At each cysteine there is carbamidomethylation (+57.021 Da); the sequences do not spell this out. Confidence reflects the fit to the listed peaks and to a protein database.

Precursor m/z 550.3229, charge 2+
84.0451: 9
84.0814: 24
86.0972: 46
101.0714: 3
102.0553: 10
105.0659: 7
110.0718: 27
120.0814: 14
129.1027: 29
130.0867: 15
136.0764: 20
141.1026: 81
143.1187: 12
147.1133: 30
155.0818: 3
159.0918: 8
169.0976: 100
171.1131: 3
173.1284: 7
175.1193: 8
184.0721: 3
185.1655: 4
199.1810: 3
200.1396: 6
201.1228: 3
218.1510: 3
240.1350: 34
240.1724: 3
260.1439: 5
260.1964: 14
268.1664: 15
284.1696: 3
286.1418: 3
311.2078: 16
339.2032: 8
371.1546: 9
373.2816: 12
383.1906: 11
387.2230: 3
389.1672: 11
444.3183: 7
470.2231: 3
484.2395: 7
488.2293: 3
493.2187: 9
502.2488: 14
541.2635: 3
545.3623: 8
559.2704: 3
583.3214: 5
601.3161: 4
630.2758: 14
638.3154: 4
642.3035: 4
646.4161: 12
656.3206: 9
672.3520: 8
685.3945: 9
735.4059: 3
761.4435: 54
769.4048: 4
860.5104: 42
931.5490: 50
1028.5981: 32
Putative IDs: {"APAVDTTALIK": 0.99}
Mods: none; Molecular formula: C49H86N12O16; Calculated monoisotopic mass: 1098.6285 Da; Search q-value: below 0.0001; Precursor neutral mass: 1098.631 Da
Ion assignments: 84.08: imm. K-17, 86.10: imm. L/I, 129.10: y1-18, 130.09: y1-17, 141.10: a2, 143.12: internal-AV-28, 147.11: y1, 169.10: b2, 171.11: internal-AV, 240.14: b3, 260.20: y2, 268.17: internal-PAV, 286.14: internal-AVD, 311.21: a4, 339.20: b4, 373.28: y3, 383.19: internal-PAVD, 387.22: internal-TTAL, 389.17: internal-DTTA, 444.32: y4, 484.24: internal-PAVDT, 545.36: y5, 638.32: b7-18, 646.42: y6, 656.32: b7, 761.44: y7, 860.51: y8, 931.55: y9, 1028.60: y10

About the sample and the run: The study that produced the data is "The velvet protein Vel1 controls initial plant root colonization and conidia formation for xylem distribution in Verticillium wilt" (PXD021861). Sample from Verticillium dahliae JR2. Conditions of this sample: strain: JR2; material: mycelium; medium: potato dextrose medium; time: 72 h growth; extract: GFP-Trap affinity pull-down. Protease for the digest: trypsin. Data acquired on Q Exactive HF. The software merged each recognised isotope cluster into one peak at charge 1.